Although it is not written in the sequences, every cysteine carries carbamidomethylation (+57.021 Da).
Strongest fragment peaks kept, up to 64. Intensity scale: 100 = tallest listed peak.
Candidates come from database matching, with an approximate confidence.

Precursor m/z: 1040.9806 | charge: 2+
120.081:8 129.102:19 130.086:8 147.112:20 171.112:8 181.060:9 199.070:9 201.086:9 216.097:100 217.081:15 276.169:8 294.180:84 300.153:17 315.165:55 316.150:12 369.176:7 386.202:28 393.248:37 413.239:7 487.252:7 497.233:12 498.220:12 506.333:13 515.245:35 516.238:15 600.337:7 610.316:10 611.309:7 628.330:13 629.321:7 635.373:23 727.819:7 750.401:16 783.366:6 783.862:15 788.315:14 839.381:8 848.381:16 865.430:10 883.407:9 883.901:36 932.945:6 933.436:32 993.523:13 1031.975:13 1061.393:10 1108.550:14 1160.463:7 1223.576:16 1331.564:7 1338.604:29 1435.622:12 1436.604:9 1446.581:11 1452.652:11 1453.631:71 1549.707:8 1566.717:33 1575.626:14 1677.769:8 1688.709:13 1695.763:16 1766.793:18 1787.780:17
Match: SQVAELN[Deamidated]DDDKDDEIVFK (confidence 99%)
Formula: C88H137N21O37
Calculated mass: 2079.9484 Da
Precursor error: -0.9 ppm
Matched intensity: 88%
Source protein: MKI67 FHA domain-interacting nucleolar phosphoprotein (NIFK, Q9BYG3)
Protein's organism: Homo sapiens
Precursor neutral mass: 2079.947 Da
Residues the ladder does not order: S1-Q2
Peak assignments:
120.08  F immonium
129.10  y1-H2O
130.09  y1-NH3
147.11  y1
171.11  int. VA
199.07  b2-NH3
201.09  int. AE
216.10  b2
276.17  y2-H2O
294.18  y2
300.15  int. VAE
315.17  b3
369.18  b4-NH3
386.20  b4
393.25  y3
413.24  int. VAEL
487.25  a5
497.23  b5-H2O
498.22  b5-NH3
506.33  y4
515.25  b5
600.34  a6
610.32  b6-H2O
628.33  b6
635.37  y5
750.40  y6
783.86  y13++
788.32  b14++
839.38  y14-H2O++
848.38  y14++
865.43  y7
883.90  y15++
933.44  y16++
993.52  y8
1031.98  p-H2O++
1108.55  y9
1223.58  y10
1331.56  b12
1338.60  y11
1435.62  y12-H2O
1436.60  y12-NH3
1446.58  b13
1453.63  y12
1566.72  y13
1575.63  b14
1688.71  b15
1695.76  y14
1766.79  y15
1787.78  b16

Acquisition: In terms of species, the sample is from Homo sapiens. Proteins were subjected to digestion with trypsin. Fragmentation was carried out by HCD.